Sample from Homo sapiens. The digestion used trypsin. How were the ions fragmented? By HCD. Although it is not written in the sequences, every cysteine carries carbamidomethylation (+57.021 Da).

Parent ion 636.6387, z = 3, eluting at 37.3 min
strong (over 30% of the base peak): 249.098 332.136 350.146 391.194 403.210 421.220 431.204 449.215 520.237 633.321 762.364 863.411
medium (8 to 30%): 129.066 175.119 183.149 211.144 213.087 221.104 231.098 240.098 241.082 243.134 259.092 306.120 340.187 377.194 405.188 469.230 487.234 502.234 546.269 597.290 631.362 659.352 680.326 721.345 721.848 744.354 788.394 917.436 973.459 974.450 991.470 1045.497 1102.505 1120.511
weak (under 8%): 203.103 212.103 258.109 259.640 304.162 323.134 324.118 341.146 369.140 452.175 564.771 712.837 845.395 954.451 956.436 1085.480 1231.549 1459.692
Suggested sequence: (-17.03)-QHTVPLEEQTELESER (confidence 99%)
Mods: cyclisation to pyroglutamate on the N-terminus; Monoisotopic mass: 1906.8909 Da; Precursor error: +1.8 ppm; Intensity explained: 85%; Backbone bonds with an ion: 14 of 15; Source protein: Oxysterol-binding protein-related protein 5 (OSBPL5, Q9H0X9); Position in protein: 634-649; Order not shown by the fragments: Q1-H2
Peak labels: y1 +R at 175.12; y2 +E at 304.16; y3 +S at 391.19; y4 +E at 520.24; y5 +L at 633.32; y6 +E at 762.36; y7 +T at 863.41; y8 +Q at 991.47; y9 +E at 1120.51; y12 +PLE at 1459.69; b2 +(-17.03)-QH at 249.10; b3 +T at 350.15; b4 +V at 449.22; b5 +P at 546.27; b6 +L at 659.35; b7 +E at 788.39; b8 +E at 917.44; b9 +Q at 1045.50; y6-H2O at 744.35; y7-H2O at 845.40; y8-H2O at 973.46; y8-NH3 at 974.45; y8-H2O^2+ at 487.23; y9-H2O at 1102.51; y10-H2O at 1231.55; y12-H2O^2+ at 721.35; b3-H2O at 332.14; b4-H2O at 431.20; b10-H2O^2+ at 564.77; a2 at 221.10; a4 at 421.22; parent^2+ at 954.45; internal-PL-CO at 183.15; internal-TE-CO at 203.10; internal-PL at 211.14; internal-TE-H2O at 213.09; internal-TE at 231.10; internal-EQ-H2O at 240.10; internal-EE-H2O at 241.08; internal-LE at 243.13; internal-EQ at 258.11; internal-EE at 259.09; internal-PLE at 340.19; internal-PLEE at 469.23; internal-PLEEQ at 597.29; y12-H2O^2+ iso1 at 721.85